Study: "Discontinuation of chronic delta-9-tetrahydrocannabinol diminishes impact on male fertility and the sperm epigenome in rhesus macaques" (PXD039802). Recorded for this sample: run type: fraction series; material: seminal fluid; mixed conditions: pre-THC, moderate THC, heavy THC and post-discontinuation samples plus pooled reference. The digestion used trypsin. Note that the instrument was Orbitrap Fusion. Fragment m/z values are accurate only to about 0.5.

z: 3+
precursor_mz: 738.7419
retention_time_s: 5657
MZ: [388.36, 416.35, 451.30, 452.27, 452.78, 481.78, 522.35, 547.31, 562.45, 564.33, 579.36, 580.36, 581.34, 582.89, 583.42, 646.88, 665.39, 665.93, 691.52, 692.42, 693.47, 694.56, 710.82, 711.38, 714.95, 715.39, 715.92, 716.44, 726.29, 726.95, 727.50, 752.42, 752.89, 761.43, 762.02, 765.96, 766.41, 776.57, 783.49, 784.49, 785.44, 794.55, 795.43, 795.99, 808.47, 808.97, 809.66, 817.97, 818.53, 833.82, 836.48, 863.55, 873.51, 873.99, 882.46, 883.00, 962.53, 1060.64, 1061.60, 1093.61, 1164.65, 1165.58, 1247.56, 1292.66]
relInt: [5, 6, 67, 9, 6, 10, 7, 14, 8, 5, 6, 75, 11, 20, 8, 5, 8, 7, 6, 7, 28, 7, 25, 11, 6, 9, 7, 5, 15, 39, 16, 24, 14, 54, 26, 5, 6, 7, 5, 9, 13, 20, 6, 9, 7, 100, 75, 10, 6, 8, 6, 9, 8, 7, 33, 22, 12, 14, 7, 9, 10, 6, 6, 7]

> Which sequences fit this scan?
(tmtpro)-AGGPFEVMAQQTLEK(tmtpro), high, 99%

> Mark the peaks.
451.30 y_1, 452.27 y_1 iso1, 481.78 b_7^2+, 547.31 b_8^2+, 562.45 y_2-H2O, 580.36 y_2, 581.34 y_2 iso1, 582.89 b_9^2+, 646.88 b_10^2+, 693.47 y_3, 694.56 y_3 iso1, 710.82 b_11^2+, 752.42 b_12-H2O^2+, 761.43 b_12^2+, 776.57 y_4-H2O, 794.55 y_4, 795.43 y_4 iso1, 808.97 b_13-H2O^2+, 817.97 b_13^2+, 873.51 b_14-H2O^2+, 882.46 b_14^2+, 962.53 b_7, 1093.61 b_8, 1164.65 b_9, 1165.58 b_9 iso1, 1292.66 b_10